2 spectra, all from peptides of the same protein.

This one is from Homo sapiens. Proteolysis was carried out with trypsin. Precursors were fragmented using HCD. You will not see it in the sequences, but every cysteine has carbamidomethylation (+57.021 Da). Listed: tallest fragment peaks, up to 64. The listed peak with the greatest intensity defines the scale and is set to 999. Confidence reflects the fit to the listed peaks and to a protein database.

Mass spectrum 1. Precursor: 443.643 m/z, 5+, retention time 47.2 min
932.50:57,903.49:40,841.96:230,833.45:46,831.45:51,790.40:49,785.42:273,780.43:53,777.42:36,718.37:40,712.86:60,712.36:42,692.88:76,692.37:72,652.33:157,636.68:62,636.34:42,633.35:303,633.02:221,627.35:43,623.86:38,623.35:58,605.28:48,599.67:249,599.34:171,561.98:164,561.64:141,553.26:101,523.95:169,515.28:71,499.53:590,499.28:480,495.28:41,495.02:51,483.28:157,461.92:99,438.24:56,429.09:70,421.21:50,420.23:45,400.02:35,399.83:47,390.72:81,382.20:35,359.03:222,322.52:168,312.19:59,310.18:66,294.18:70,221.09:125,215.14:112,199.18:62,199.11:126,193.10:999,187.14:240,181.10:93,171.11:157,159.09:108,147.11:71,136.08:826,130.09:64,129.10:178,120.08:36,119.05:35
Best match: GYPTLLWFRDGKKVDQYK
Certainty: firm, 99%
Fragment assignments:
932.50:57 unassigned,903.49:40 unassigned,841.96:230 y13++,833.45:46 y13-NH3++,831.45:51 unassigned,790.40:49 unassigned,785.42:273 y12++,780.43:53 y6+,777.42:36 unassigned,718.37:40 unassigned,712.86:60 unassigned,712.36:42 unassigned,692.88:76 y11++ 13C,692.37:72 y11++,652.33:157 y5+,636.68:62 unassigned,636.34:42 unassigned,633.35:303 y15+++ 13C,633.02:221 y15+++,627.35:43 b6-H2O+,623.86:38 unassigned,623.35:58 unassigned,605.28:48 unassigned,599.67:249 y14+++ 13C,599.34:171 y14+++,561.98:164 y13+++ 13C,561.64:141 y13+++,553.26:101 y4+,523.95:169 y12+++,515.28:71 unassigned,499.53:590 unassigned,499.28:480 unassigned,495.28:41 unassigned,495.02:51 unassigned,483.28:157 y8++,461.92:99 y11+++,438.24:56 y3+,429.09:70 unassigned,421.21:50 y3-NH3+,420.23:45 y3-H2O+,400.02:35 unassigned,399.83:47 unassigned,390.72:81 y6++,382.20:35 y6-NH3++,359.03:222 unassigned,322.52:168 y8+++,312.19:59 internal PTL,310.18:66 y2+,294.18:70 internal PTL-H2O,221.09:125 b2+,215.14:112 internal TL,199.18:62 unassigned,199.11:126 internal PT,193.10:999 a2+,187.14:240 internal TL-CO,181.10:93 internal PT-H2O,171.11:157 internal PT-CO,159.09:108 imm W,147.11:71 y1+,136.08:826 imm Y,130.09:64 y1-NH3+,129.10:178 y1-H2O+,120.08:36 imm F,119.05:35 unassigned

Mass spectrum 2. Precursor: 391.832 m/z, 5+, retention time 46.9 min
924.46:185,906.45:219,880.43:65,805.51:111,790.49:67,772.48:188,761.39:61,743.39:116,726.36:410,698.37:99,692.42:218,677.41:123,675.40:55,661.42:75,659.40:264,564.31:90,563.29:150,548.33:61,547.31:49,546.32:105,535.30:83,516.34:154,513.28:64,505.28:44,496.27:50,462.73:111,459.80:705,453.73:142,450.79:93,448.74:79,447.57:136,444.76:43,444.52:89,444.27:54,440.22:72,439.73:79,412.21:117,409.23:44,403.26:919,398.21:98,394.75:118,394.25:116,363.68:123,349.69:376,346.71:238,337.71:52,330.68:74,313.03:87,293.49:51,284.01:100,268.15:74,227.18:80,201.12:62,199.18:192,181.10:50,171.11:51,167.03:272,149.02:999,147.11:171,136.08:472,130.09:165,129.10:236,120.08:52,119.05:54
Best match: YSVRGYPTLLLFRGGKK
Certainty: firm, 99%
Fragment assignments:
924.46:185 b8+,906.45:219 b8-H2O+,880.43:65 unassigned,805.51:111 y7+,790.49:67 unassigned,772.48:188 unassigned,761.39:61 unassigned,743.39:116 unassigned,726.36:410 b6+,698.37:99 a6+,692.42:218 y6+,677.41:123 unassigned,675.40:55 y6-NH3+,661.42:75 unassigned,659.40:264 unassigned,564.31:90 unassigned,563.29:150 b5+,548.33:61 unassigned,547.31:49 unassigned,546.32:105 unassigned,535.30:83 a5+,516.34:154 y9++,513.28:64 unassigned,505.28:44 unassigned,496.27:50 unassigned,462.73:111 b8++,459.80:705 y8++,453.73:142 b8-H2O++,450.79:93 unassigned,448.74:79 unassigned,447.57:136 unassigned,444.76:43 unassigned,444.52:89 unassigned,444.27:54 unassigned,440.22:72 unassigned,439.73:79 unassigned,412.21:117 b7++,409.23:44 unassigned,403.26:919 y7++,398.21:98 unassigned,394.75:118 unassigned,394.25:116 unassigned,363.68:123 b6++,349.69:376 unassigned,346.71:238 y6++,337.71:52 unassigned,330.68:74 unassigned,313.03:87 unassigned,293.49:51 unassigned,284.01:100 unassigned,268.15:74 unassigned,227.18:80 internal LL,201.12:62 unassigned,199.18:192 internal LL-CO,181.10:50 unassigned,171.11:51 unassigned,167.03:272 unassigned,149.02:999 unassigned,147.11:171 y1+,136.08:472 imm Y,130.09:165 y1-NH3+,129.10:236 y1-H2O+,120.08:52 imm F,119.05:54 unassigned

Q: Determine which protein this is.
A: Thioredoxin domain-containing protein 5 (TXNDC5, Q8NBS9).

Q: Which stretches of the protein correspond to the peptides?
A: GYPTLLWFRDGKKVDQYK (261-278), YSVRGYPTLLLFRGGKK (391-407).

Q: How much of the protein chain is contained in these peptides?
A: Residue count: 35 covered of 432 total (8%).